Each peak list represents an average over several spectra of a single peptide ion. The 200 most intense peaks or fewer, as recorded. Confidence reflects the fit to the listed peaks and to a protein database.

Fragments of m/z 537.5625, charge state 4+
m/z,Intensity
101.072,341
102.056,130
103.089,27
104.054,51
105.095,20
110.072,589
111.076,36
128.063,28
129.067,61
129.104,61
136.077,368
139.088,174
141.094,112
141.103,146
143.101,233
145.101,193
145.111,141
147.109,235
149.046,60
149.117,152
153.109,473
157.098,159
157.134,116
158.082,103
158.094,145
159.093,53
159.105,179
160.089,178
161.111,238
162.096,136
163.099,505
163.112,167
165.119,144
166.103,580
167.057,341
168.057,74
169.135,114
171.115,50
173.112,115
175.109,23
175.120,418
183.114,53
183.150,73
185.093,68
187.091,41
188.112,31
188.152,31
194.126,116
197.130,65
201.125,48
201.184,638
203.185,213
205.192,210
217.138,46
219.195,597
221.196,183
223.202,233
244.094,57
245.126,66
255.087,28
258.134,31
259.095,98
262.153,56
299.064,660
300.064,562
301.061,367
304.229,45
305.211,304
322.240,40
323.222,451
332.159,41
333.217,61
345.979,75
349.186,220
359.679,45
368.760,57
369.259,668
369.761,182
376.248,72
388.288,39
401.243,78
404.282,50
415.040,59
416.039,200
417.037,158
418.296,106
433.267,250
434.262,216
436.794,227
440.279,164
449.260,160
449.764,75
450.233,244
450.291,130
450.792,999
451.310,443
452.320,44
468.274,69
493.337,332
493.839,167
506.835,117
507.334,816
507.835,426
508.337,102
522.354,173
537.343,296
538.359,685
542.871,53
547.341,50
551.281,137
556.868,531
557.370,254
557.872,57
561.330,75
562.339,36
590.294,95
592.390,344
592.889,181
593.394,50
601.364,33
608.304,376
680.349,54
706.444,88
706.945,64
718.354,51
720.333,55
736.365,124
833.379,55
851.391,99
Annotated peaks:
* 175.120 = y1
* 262.153 = y2
* 349.186 = y3
* 450.233 = y4
* 551.281 = y5
* 608.304 = y6
* 736.365 = y7
* 851.391 = y8
* 369.259 = b1²⁺
* 450.792 = b2²⁺
* 507.334 = b3²⁺
* 556.868 = b4²⁺
* 592.390 = b5²⁺
* 706.444 = b7²⁺
* 158.094 = y1-NH3
* 245.126 = y2-NH3
* 332.159 = y3-NH3
* 590.294 = y6-H2O
* 718.354 = y7-H2O
* 359.679 = y7-H2O²⁺
* 833.379 = y8-H2O
* 101.072 = Imm-Q
* 136.077 = Imm-Y
* 305.211 = intact tag
* 369.761 = b1²⁺ M+1
* 507.835 = b3²⁺ M+1
* 508.337 = b3²⁺ M+2
* 557.370 = b4²⁺ M+1
* 557.872 = b4²⁺ M+2
* 592.889 = b5²⁺ M+1
* 593.394 = b5²⁺ M+2
* 706.945 = b7²⁺ M+1
Peptide candidates: {"(itraq8)-K(itraq8)YIVALDQGTTSSR": 0.99}
Modified residues: an iTRAQ 8-plex tag on the N-terminus and an iTRAQ 8-plex tag on K1
Theoretical neutral mass: 2146.2207 Da
Protein: Glycerol kinase (glpK, P0A6F3)
Protein positions: 5-18
Species: Escherichia coli

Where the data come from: Organism of origin: Escherichia coli. Spectra were acquired by HCD fragmentation.